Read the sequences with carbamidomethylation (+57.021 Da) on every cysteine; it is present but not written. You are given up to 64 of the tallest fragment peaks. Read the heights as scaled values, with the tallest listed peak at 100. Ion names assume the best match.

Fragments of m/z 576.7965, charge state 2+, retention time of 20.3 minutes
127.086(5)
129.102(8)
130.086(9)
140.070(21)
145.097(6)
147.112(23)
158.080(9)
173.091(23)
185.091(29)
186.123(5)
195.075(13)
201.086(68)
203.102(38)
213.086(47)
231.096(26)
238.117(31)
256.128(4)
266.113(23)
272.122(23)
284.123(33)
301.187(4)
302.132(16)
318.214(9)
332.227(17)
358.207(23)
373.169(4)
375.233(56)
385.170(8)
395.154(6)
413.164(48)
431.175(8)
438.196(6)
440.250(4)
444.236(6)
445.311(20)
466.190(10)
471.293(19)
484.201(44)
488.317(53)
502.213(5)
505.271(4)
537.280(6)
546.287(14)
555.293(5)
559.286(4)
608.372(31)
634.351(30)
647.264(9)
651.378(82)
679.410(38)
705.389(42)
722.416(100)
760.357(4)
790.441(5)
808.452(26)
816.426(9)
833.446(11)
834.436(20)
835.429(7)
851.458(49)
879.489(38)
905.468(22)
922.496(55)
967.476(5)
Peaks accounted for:
- 722.416: y6
- 651.378: y5
- 201.086: internal AE
- 375.233: y3
- 922.496: y8
- 488.317: y4
- 851.458: y7
- 413.164: b4-H2O
- 213.086: b2-H2O
- 484.201: b5-H2O
- 705.389: y6-NH3
- 203.102: a2
- 284.123: b3-H2O
- 634.351: y5-NH3
- 231.096: b2
- 147.112: y1
- 272.122: internal AEA
- 173.091: internal TA
- 358.207: y3-NH3
- 905.468: y8-NH3
- 834.436: y7-NH3
- 471.293: y4-NH3
- 302.132: b3
- 833.446: y7-H2O
- 318.214: y2
- 647.264: b6-H2O
- 130.086: y1-NH3
- 129.102: y1-H2O
- 431.175: b4
- 145.097: internal TA-CO
- 502.213: b5
- 301.187: y2-NH3
- 505.271: internal YLGK[+43.0058]
- 373.169: internal TAEA
Candidates, best first:
#1 ETAEAYLGK[+43.0058]K (very likely, 90%)
Modified residues: carbamylation on K9
Molecular formula: C50H81N13O18
Theoretical neutral mass: 1151.5823 Da
Intensity explained: 71%
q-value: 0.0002
Taxon: Homo sapiens
Neutral mass: 1151.578 Da
Order not shown by the fragments: E1-T2

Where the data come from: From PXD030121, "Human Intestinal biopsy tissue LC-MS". The sample material stems from Homo sapiens. Proteomic analysis of colon biopsy tissue from ulcerative colitis patients, comparing responders and non-responders to infliximab, and severe versus mild disease without infliximab history. The aim is to identify candidate drug targets and predictors of non-response to infliximab. Sample conditions: material: colon biopsy tissue; clinical group: severe ulcerative colitis; treatment: none (no infliximab history). Proteins were subjected to digestion with trypsin. The measurements used Orbitrap Exploris 480 as the mass spectrometer and HCD for fragmentation.